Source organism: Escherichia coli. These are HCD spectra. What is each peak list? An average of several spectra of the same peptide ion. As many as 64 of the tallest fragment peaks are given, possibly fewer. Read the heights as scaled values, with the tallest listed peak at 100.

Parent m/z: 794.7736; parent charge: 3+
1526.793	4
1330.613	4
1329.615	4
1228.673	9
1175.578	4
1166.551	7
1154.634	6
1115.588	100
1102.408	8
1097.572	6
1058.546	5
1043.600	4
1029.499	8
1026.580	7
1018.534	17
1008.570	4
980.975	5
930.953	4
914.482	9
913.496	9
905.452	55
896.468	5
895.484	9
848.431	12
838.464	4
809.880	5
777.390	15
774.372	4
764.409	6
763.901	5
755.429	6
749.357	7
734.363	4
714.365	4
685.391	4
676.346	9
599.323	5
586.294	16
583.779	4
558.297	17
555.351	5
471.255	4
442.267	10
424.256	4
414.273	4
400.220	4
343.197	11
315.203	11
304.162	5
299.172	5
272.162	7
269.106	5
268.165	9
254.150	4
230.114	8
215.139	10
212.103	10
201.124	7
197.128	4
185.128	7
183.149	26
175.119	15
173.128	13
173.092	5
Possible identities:
1. ATGLVLEATGLQLPLGATC(cam)VIER (prob. 99%)
Calculated mass: 2381.2988 Da
Protein: Flagellum-specific ATP synthase (fliI, P52612)
Position in protein: 34-56
Residues the ladder does not order: A1-T2, E7-A8, T9-G10, C19-I21
Annotation:
175.12 y_1+
304.16 y_2+
676.35 y_5+
777.39 y_6+
848.43 y_7+
905.45 y_8+
1018.53 y_9+
1115.59 y_10+
558.30 y_10++
1228.67 y_11+
914.48 y_17++
173.09 b_2+
230.11 b_3+
343.20 b_4+
442.27 b_5+
555.35 b_6+
755.43 b_8+
913.50 b_10+
1026.58 b_11+
1154.63 b_12+
400.22 y_3-NH3+
1097.57 y_10-H2O+
212.10 b_3-H2O+
424.26 b_5-H2O+
838.46 b_9-H2O+
895.48 b_10-H2O+
1008.57 b_11-H2O+
315.20 a_4+
414.27 a_5+
254.15 internal-TGL-H2O
268.17 internal-PLG
272.16 internal-TGL
299.17 internal-GLQ